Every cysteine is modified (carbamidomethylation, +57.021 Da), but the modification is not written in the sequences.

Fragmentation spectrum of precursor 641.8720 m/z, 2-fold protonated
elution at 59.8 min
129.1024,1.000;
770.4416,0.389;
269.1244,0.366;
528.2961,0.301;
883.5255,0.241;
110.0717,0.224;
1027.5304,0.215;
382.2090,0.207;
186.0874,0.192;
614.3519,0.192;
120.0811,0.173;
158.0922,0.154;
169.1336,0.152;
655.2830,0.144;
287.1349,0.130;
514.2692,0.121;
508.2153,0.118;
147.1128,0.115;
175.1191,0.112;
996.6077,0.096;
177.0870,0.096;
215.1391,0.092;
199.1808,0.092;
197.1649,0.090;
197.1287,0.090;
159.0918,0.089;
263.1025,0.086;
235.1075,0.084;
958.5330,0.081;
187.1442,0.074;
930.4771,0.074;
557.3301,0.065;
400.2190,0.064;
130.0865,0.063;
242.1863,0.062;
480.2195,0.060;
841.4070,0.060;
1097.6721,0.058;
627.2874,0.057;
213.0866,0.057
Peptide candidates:
- NATLIGVGPEALK (99%)
Chemical formula: C57H99N15O18
Calculated mass: 1281.7293 Da
Intensity explained: 54%
Cleavages seen: 7 of 12
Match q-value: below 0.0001
From protein: TldD protein (tldD, Q1D9D5)
Species: Myxococcus xanthus
Residues the ladder does not order: N1-A2, G6-V7, P9-L12
Matched peaks: 129.10 y1-H2O; 130.09 y1-NH3; 147.11 y1; 158.09 a2; 186.09 b2; 242.19 y2-H2O; 269.12 b3-H2O; 287.13 b3; 382.21 b4-H2O; 400.22 b4; 557.33 y5; 614.35 y6; 770.44 y8; 883.53 y9; 996.61 y10

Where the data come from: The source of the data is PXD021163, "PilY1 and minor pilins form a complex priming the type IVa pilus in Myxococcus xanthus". Sample source (organism): Myxococcus xanthus DK 1622. The sample: strain: DK1622 derivative. Digestion was done with trypsin. Spectra from Q Exactive.